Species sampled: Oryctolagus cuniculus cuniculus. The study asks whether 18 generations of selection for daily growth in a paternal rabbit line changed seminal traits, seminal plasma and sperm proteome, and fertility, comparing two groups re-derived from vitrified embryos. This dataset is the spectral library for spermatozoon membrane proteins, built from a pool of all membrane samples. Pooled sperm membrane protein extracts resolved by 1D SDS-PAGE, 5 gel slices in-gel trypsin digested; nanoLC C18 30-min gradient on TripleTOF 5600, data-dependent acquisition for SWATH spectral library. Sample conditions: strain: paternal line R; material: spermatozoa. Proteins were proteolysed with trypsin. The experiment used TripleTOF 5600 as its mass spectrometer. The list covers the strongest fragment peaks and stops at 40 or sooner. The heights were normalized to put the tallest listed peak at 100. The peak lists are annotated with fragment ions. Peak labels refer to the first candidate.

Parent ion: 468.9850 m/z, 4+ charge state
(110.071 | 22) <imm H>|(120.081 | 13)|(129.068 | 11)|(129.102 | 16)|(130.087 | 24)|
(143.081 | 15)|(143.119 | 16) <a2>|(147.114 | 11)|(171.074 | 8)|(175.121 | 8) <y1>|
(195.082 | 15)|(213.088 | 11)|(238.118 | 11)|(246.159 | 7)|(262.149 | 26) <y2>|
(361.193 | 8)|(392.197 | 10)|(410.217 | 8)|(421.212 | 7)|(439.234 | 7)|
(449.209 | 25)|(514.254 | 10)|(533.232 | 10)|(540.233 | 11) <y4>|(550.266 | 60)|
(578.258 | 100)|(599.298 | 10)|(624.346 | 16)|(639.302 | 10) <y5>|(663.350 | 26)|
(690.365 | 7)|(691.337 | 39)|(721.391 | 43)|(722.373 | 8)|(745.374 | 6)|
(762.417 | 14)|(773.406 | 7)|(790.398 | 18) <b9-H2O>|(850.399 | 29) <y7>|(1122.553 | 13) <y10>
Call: AVETAAAHGSKPNVYDSR
Assignment confidence: very likely
Other candidates: none found
Mods: none; Calculated monoisotopic mass: 1871.9126 Da; Explained intensity: 21%; Order taken from the database: A1-H8, G9-K11, P12-N13, Y15-D16